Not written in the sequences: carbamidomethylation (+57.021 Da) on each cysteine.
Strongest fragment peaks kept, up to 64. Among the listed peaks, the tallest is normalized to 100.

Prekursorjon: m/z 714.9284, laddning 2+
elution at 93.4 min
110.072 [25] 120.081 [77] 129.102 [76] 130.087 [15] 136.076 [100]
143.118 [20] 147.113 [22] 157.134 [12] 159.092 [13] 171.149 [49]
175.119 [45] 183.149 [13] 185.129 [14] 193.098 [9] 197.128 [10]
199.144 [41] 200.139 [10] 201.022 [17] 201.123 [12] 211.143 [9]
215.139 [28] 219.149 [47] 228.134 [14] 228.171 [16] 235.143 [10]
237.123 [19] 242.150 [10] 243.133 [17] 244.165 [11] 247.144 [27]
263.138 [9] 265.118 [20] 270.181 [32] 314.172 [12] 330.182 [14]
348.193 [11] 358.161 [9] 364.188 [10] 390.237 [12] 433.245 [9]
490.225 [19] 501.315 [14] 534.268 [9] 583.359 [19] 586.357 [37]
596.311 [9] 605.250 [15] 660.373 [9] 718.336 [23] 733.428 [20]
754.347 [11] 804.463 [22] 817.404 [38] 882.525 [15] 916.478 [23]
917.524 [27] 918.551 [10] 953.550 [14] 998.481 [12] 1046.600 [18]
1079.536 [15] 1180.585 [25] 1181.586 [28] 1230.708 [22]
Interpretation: VVALELAFPVKDK
How sure: 0.99
Alternative assignments: none close
Molecular formula: C68H113N15O18 | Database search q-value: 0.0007
Annotated peaks: {"Imm-F": 120.081, "y1-H2O": 129.102, "a2": 171.149, "b2": 199.144, "y5": 586.357, "b3": 270.181, "y1": 147.113, "y11": 1230.708, "y7": 804.463, "y6": 733.428, "y9": 1046.600, "y1-NH3": 130.087, "y3": 390.237, "ALE internal": 314.172}
Probable second peptide in the scan: FVTYVVLDEADR/2 at m/z 713.87, with y1 175.119, b2 247.144, b3 348.193, y4 490.225, y5 605.250, y6 718.336, y7 817.404, y8 916.478, y9 1079.536, y10 1180.585

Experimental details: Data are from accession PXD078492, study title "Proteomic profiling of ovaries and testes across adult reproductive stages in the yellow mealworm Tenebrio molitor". The biological material was derived from Tenebrio molitor. Proteins were digested with trypsin. Fragment spectra were generated by HCD and measured on Q Exactive HF.